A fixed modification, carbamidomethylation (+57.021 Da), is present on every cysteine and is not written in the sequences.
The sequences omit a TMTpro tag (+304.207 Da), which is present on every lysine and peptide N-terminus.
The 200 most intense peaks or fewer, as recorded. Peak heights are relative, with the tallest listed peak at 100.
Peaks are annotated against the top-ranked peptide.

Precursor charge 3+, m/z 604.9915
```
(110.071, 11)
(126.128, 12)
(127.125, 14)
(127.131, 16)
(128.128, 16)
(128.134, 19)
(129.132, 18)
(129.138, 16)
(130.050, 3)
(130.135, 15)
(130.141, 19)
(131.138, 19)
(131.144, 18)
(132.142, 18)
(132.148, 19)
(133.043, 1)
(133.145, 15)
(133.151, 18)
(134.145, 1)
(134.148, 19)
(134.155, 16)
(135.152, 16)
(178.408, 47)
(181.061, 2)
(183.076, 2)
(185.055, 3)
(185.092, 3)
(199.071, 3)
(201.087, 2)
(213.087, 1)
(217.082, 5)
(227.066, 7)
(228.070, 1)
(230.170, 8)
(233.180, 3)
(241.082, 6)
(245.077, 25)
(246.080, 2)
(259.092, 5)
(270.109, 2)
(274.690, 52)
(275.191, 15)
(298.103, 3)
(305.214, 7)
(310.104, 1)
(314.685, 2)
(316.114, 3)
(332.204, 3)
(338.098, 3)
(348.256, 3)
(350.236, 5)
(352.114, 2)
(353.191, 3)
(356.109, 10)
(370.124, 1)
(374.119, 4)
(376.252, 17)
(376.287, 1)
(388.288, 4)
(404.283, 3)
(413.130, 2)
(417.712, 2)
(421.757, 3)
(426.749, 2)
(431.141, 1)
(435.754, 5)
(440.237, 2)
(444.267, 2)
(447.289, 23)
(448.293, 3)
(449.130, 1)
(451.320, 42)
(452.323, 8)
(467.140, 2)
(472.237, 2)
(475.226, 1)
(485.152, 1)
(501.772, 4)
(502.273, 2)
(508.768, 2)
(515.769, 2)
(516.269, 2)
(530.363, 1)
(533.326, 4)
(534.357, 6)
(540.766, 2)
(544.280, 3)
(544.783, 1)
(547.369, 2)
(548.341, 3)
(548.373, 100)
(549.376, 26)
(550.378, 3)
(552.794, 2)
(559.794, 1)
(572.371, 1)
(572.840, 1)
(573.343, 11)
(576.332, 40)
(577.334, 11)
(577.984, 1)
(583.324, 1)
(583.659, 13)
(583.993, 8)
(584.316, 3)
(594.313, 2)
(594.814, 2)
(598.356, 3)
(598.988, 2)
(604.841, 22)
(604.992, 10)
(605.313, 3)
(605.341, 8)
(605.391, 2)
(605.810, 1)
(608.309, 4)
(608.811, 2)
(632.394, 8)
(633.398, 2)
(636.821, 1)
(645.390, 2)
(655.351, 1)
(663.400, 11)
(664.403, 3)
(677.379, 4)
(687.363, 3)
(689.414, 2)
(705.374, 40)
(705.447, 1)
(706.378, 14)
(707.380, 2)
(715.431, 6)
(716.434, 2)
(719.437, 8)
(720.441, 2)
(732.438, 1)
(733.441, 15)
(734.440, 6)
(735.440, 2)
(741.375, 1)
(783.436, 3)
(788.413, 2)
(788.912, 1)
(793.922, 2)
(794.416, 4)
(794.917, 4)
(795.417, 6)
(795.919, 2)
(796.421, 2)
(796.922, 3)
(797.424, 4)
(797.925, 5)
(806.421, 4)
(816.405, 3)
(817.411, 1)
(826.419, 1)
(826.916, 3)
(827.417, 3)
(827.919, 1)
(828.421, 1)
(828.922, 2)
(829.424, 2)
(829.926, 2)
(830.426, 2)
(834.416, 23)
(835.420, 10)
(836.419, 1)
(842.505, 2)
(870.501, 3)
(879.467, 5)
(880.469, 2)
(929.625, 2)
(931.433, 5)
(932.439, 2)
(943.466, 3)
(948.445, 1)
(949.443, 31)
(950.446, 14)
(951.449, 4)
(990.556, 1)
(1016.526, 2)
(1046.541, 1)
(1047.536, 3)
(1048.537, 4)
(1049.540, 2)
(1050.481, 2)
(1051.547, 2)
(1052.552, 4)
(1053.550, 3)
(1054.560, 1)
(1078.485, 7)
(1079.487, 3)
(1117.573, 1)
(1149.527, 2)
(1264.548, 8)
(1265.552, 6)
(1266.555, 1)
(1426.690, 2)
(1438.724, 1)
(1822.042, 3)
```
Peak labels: 451.320 [y1 +K]; 598.356 [y2 +M(+15.99)]; 783.436 [y4 +GQ]; 943.466 [y5 +C]; 472.237 [y5^2]; 540.766 [y6^2 +H]; 404.283 [b1 +V]; 533.326 [b2 +E]; 632.394 [b3 +V]; 733.441 [b4 +T]; 870.501 [b5 +H]; 435.754 [b5^2]; 515.769 [b6^2 +C]; 544.280 [b7^2 +G]; 608.309 [b8^2 +Q]; 534.357 [y2-CH4SO]; 719.437 [y4-CH4SO]; 879.467 [y5-CH4SO]; 440.237 [y5-CH4SO^2]; 1016.526 [y6-CH4SO]; 508.768 [y6-CH4SO^2]; 1117.573 [y7-CH4SO]; 715.431 [b4-H2O]; 426.749 [b5-H2O^2]; 376.287 [a1]; 705.447 [a4]; 842.505 [a5]; 583.659 [prec-CH4SO^3]; 598.988 [prec-H2O^3]; 604.992 [prec^3]; 110.071 [immonium H]; 133.043 [immonium C(cam)]; 305.214 [intact tag]; 126.128 [reporter ion]; 127.125 [reporter ion]; 127.131 [reporter ion]; 128.128 [reporter ion]; 128.134 [reporter ion]; 129.132 [reporter ion]; 129.138 [reporter ion]; 130.135 [reporter ion]; 130.141 [reporter ion]; 131.138 [reporter ion]; 131.144 [reporter ion]; 132.142 [reporter ion]; 132.148 [reporter ion]; 133.145 [reporter ion]; 133.151 [reporter ion]; 134.145 [reporter ion]; 134.148 [reporter ion]; 134.155 [reporter ion]; 135.152 [reporter ion]; 452.323 [y1 isotope]; 516.269 [b6^2 isotope]; 544.783 [b7^2 isotope]; 583.993 [prec-CH4SO^3 isotope]; 608.811 [b8^2 isotope]; 633.398 [b3 isotope]; 716.434 [b4-H2O isotope]; 720.441 [y4-CH4SO isotope]; 734.440 [b4 isotope]; 735.440 [b4 2nd isotope]; 880.469 [y5-CH4SO isotope]
Call: VEVTHCGQM(+15.99)K
Estimated confidence: 99%
Close rivals: -
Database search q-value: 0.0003
Order not fixed by the main ion series: none

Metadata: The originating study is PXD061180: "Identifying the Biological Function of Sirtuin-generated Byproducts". Organism of origin: Homo sapiens. Sample details: strain: HCT116; material: cell lysate; extract: soluble fraction after 48-58 °C heat gradient; multiplexed treatments: water control, O-acetyl-ADP-ribose, ADP-ribose, nicotinamide, NAD, AMP (1 mM each). Proteins were cut into peptides with trypsin. Instrument and fragmentation method: Orbitrap Fusion Lumos, HCD.